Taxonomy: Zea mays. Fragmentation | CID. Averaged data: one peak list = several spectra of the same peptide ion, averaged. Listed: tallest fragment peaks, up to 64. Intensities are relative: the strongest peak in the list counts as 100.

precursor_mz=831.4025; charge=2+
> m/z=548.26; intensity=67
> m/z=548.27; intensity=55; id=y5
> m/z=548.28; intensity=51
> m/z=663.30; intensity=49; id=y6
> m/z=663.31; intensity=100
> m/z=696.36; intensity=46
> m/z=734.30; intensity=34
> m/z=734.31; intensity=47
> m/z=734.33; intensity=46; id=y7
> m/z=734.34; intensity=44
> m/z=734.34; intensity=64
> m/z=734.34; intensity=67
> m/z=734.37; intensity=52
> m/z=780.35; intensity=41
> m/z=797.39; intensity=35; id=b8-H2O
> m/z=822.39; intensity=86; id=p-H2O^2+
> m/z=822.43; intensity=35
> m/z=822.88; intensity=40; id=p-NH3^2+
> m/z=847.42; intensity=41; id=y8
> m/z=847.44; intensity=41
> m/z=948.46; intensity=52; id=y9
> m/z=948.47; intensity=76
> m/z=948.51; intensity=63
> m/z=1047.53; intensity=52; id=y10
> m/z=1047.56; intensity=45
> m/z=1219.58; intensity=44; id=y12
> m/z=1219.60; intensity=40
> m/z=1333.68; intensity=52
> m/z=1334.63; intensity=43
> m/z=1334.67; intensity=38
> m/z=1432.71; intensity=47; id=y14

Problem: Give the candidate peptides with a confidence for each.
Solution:
1. QTVNGDVTIADEGSQK [confident, 99%]

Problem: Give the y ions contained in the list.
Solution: y5, y6, y7, y8, y9, y10, y12 and y14.

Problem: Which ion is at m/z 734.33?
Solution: m/z 734.33 is assigned as y7, that is, the last 7 residues (ADEGSQK), charge 1+.